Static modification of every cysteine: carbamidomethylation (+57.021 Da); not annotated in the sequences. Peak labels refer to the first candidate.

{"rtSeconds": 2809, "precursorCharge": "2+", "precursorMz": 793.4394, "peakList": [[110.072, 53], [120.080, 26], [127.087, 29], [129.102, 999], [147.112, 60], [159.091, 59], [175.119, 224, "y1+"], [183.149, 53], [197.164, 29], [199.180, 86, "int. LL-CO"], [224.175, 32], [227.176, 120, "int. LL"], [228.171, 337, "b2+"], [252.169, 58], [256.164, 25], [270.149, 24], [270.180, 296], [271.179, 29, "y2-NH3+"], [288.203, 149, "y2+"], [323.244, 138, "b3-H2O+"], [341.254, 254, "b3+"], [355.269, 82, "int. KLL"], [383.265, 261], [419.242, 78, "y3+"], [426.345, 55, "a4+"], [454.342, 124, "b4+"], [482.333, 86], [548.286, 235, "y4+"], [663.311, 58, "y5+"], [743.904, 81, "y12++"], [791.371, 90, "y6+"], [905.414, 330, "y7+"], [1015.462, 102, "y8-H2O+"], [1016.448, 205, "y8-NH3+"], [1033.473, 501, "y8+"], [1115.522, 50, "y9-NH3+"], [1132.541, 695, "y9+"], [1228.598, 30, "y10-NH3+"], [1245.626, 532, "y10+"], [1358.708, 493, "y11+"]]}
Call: VKLLVQNQDEMIR
P(correct): 0.99
Modified residues: none
Explained intensity: 71%
Bond coverage: 12 of 12
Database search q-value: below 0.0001
Protein match: ADP/ATP translocase (DPMN_023716, A0A9D4RBM8)
Residues: 38-50
Residues the ladder does not order: none

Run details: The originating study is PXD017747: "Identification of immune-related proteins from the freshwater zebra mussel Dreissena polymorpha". The sample under study is from Dreissena polymorpha. Digested with trypsin. Acquired on Q Exactive HF.